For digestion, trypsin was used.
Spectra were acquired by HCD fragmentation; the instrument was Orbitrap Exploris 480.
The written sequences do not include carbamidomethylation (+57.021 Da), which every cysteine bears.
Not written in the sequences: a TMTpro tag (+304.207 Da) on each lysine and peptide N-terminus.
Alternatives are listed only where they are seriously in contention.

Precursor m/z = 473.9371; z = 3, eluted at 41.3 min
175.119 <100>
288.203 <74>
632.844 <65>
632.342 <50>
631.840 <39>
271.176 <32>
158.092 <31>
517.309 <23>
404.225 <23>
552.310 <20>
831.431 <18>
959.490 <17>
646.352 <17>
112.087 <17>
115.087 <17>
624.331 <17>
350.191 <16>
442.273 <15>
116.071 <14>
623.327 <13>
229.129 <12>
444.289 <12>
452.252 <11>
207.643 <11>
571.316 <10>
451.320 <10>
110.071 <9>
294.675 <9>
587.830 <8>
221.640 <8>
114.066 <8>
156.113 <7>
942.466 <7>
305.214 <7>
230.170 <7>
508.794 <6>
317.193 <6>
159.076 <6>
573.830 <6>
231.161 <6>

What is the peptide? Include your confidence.
RQGQELSAAR (high, 99%)

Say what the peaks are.
imm(R-NH3) (112.087), y1-NH3 (158.092), y1 (175.119), y2-NH3 (229.129), b1^2 (231.161), cleaved tag (305.214), y3 (317.193), y4 (404.225), b5^2 (452.252), b6^2 (508.794), y5 (517.309), b7^2 (552.310), b8^2 (587.830), y6 (646.352), y8 (831.431), y9-NH3 (942.466), y9 (959.490)

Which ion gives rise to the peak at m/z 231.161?
Ion: b1^2. m/z: 231.161. Corresponds to the first residue (R), charge 2+.

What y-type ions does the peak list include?
y1, y3, y4, y5, y6, y8 and y9.

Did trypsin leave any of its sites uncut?
Missed cleavages: 1; C-terminal to R1.

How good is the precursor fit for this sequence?
Taking 473.9378 as the calculated m/z, the error equals -1.4 ppm.